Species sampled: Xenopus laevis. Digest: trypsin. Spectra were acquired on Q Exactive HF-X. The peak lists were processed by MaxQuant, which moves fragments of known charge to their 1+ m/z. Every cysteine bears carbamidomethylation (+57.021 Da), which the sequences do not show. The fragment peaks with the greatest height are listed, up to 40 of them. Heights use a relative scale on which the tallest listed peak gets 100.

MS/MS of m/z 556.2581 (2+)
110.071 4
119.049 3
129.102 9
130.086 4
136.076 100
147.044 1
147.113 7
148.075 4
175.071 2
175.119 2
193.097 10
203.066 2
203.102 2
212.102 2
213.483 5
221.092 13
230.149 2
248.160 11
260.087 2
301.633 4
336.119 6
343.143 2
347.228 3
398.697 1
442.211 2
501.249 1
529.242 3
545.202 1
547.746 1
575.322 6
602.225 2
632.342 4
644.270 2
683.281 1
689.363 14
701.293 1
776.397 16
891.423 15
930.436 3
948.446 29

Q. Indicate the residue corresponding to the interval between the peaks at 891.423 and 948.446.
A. The gap amounts to 57.023; the matching residue is glycine (G) at residue mass 57.021.

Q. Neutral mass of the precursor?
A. 1110.502 Da = 2 × (m/z − 1.00728).

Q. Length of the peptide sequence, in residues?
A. Length: 11 residues.

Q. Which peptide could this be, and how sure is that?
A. YGDSGGPMVTK, 99%

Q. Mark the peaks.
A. 129.102 -> y1-H2O | 130.086 -> y1-NH3 | 136.076 -> imm. Y | 147.113 -> y1 | 175.071 -> internal DS-CO | 193.097 -> a2 | 203.066 -> internal DS | 212.102 -> internal GGP | 221.092 -> b2 | 230.149 -> y2-H2O | 248.160 -> y2 | 260.087 -> internal GDS | 336.119 -> b3 | 343.143 -> internal GGPM | 347.228 -> y3 | 547.746 -> prec-NH3^2 | 575.322 -> y5 | 632.342 -> y6 | 689.363 -> y7 | 776.397 -> y8 | 891.423 -> y9 | 930.436 -> y10-H2O | 948.446 -> y10

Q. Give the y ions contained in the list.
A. y1, y2, y3, y5, y6, y7, y8, y9 and y10.

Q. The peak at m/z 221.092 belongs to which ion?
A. m/z 221.092 is assigned as b2, that is, the first 2 residues (YG), charge 1+.